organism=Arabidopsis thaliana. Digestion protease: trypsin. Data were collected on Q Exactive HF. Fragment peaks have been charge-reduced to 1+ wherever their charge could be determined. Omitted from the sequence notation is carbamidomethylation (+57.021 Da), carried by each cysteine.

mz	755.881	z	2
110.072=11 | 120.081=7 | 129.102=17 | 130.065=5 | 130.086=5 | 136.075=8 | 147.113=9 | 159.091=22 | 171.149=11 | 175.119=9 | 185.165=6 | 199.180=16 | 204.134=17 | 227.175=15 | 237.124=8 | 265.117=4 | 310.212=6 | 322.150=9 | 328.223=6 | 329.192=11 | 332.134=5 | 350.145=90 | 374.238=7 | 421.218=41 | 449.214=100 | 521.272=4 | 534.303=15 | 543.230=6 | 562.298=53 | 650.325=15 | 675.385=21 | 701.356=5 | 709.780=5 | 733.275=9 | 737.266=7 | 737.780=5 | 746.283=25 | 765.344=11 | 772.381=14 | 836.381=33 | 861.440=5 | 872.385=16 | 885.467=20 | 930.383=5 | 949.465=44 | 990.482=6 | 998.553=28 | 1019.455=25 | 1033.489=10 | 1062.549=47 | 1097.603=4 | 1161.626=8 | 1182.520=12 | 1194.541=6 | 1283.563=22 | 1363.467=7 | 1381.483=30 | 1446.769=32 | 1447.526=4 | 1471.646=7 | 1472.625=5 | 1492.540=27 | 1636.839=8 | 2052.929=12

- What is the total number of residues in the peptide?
  The peptide has 14 residues.

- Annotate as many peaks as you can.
  y1 +K (147.113), y2 +G (204.134), y4 +GL (374.238), y5 +M[+15.9949] (521.272), y7 +DE (765.344), y8 +A (836.381), y9 +L (949.465), y10 +I (1062.549), y11 +V (1161.626), b3 +[-17.0265]-QTH (350.145), b4 +V (449.214), b5 +I (562.298), b6 +L (675.385), b8 +AD (861.440), b9 +E (990.482), b11 +M[+15.9949]G (1194.541), y1-H2O (129.102), y1-NH3 (130.086), y8-CH4SO (772.381), y9-CH4SO (885.467), y10-CH4SO (998.553), b3-H2O (332.134), a3 (322.150), a4 (421.218), a5 (534.303), internal IL-CO (199.180), internal IL (227.175), Imm-H (110.072)

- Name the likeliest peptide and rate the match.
  [-17.0265]-QTHVILADEM[+15.9949]GLGK
Match confidence: 99%

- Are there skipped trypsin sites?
  The peptide contains none.